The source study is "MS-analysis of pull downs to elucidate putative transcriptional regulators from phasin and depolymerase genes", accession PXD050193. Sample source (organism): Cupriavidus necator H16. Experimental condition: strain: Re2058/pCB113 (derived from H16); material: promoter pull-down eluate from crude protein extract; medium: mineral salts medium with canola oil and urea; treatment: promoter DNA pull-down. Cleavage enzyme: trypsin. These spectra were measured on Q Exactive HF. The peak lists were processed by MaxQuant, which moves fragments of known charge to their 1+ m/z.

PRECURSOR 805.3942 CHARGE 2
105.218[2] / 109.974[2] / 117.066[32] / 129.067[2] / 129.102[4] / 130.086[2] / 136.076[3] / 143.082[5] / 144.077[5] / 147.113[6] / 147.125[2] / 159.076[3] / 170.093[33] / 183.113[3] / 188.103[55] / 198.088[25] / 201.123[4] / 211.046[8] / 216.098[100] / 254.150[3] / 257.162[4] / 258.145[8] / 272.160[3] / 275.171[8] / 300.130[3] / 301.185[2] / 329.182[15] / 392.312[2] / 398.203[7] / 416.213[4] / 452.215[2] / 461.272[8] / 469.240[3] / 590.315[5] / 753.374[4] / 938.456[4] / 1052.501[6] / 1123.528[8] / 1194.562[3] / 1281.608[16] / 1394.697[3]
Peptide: (cam)-SAISAANNAYESVQK (confidence 70%) / other (confidence 30%)
Observed mass: 1608.774 Da
Identified fragments:
147.11	y1 +K
275.17	y2 +Q
461.27	y4 +SV
590.32	y5 +E
753.37	y6 +Y
938.46	y8 +NA
1052.50	y9 +N
1123.53	y10 +A
1281.61	y12 +SA
1394.70	y13 +I
216.10	b2 +(cam)-SA
329.18	b3 +I
416.21	b4 +S
129.10	y1-H2O
130.09	y1-NH3
257.16	y2-H2O
258.15	y2-NH3
198.09	b2-H2O
398.20	b4-H2O
469.24	b5-H2O
117.07	a1
188.10	a2
301.19	a3
143.08	internal-AA
159.08	internal-SA
183.11	internal-IS-H2O
201.12	internal-IS
254.15	internal-AIS-H2O
272.16	internal-AIS
300.13	internal-ANN
136.08	immonium Y